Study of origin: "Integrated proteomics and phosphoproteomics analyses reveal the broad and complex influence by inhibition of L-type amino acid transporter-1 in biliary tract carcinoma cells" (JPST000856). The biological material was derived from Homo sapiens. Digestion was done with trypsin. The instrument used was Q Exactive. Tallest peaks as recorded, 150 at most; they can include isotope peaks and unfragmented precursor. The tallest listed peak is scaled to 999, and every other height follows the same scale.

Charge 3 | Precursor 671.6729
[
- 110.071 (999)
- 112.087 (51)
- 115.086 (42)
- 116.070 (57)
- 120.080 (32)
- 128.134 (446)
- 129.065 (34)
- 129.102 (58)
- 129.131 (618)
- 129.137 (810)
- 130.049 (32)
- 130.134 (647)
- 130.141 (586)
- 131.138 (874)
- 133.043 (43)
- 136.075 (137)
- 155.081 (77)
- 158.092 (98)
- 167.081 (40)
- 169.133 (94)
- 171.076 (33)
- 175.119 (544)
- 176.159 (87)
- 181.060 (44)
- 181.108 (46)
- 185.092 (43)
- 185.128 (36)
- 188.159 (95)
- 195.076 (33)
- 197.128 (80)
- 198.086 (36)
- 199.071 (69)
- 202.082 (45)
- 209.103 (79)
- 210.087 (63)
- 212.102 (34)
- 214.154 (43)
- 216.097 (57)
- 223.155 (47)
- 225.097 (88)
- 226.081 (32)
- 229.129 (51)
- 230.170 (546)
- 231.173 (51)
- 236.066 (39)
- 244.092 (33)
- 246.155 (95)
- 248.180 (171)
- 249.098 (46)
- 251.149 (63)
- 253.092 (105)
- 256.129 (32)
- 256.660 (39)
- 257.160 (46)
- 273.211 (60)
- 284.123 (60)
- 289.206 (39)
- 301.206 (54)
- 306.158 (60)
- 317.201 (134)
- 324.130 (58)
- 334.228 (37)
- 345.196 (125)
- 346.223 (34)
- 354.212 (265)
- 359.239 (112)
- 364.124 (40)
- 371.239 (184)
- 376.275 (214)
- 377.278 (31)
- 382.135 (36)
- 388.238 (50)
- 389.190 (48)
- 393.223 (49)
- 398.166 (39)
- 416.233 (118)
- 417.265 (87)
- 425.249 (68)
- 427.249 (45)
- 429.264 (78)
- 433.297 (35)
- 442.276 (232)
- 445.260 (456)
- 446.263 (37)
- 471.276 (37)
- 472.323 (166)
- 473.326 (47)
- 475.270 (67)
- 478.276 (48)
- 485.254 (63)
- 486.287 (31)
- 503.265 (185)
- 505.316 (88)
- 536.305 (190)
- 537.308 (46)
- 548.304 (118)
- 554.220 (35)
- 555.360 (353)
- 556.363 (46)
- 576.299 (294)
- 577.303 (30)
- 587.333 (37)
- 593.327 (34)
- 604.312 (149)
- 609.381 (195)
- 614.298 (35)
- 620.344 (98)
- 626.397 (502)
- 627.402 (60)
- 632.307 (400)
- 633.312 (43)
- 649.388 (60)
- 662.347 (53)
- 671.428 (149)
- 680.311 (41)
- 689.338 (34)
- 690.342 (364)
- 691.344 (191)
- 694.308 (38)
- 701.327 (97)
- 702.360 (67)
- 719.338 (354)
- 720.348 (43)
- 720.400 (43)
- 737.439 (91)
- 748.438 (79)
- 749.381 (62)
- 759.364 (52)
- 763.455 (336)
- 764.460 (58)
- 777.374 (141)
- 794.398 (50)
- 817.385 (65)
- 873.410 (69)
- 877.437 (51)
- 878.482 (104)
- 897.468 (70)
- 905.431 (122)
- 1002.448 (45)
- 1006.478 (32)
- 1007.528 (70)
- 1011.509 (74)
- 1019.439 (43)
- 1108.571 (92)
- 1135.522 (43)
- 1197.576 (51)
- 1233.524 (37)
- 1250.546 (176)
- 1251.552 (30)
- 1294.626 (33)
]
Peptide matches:
1) (+229.16)-SQMNSQTEDHALAPVR (0.99)
Modifications: a TMT 6/10/11-plex tag on the N-terminus; Theoretical neutral mass: 2011.9948 Da; Error: +1.0 ppm; Intensity explained: 65%; Backbone bonds with an ion: 14 of 15; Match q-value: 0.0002; Protein: Mitochondrial ribonuclease P catalytic subunit (PRORP, O15091); Protein's organism: Homo sapiens
What each peak is: 175.119: y(1) | 371.239: y(3) | 442.276: y(4) | 555.360: y(5) | 626.397: y(6) | 763.455: y(7) | 878.482: y(8) | 1007.528: y(9) | 1108.571: y(10) | 317.201: b(1) | 445.260: b(2) | 576.299: b(3) | 690.342: b(4) | 777.374: b(5) | 905.431: b(6) | 1006.478: b(7) | 1135.522: b(8) | 1250.546: b(9) | 694.308: b(10)^2 | 158.092: y(1)-NH3 | 257.160: y(2)-NH3 | 354.212: y(3)-NH3 | 425.249: y(4)-NH3 | 427.249: b(2)-H2O | 759.364: b(5)-H2O | 1233.524: b(9)-NH3 | 289.206: a(1) | 417.265: a(2) | 548.304: a(3) | 662.347: a(4) | 749.381: a(5) | 877.437: a(6) | 169.133: internal PV-CO | 181.108: internal HA-CO | 185.128: internal AL | 197.128: internal PV | 198.086: internal SQ-H2O | 202.082: internal NS | 209.103: internal HA | 216.097: internal SQ | 225.097: internal DH-CO | 253.092: internal DH | 324.130: internal DHA | 364.124: internal EDH-H2O | 382.135: internal EDH | 393.223: internal HALA | 110.071: imm(H) | 112.087: imm(R-NH3) | 230.170: tag ion | 128.134: tag reporter | 129.131: tag reporter | 129.137: tag reporter | 130.134: tag reporter | 130.141: tag reporter | 131.138: tag reporter | 231.173: tag ion isotope | 446.263: b(2) isotope | 556.363: y(5) isotope | 577.303: b(3) isotope | 627.402: y(6) isotope | 691.344: b(4) isotope | 764.460: y(7) isotope | 1251.552: b(9) isotope
Likely co-fragmented peptide: (+229.16)-DASESPGENC(+57.02)QHLLAR (3+, m/z 671.66): 246.155: y(2) | 359.239: y(3) | 416.233: b(2) | 472.323: y(4) | 503.265: b(3) | 609.381: y(5) | 632.307: b(4) | 719.338: b(5) | 737.439: y(6) | 873.410: b(7) | 897.468: y(7) | 1002.448: b(8) | 1011.509: y(8) | 1197.576: y(10) | 1294.626: y(11)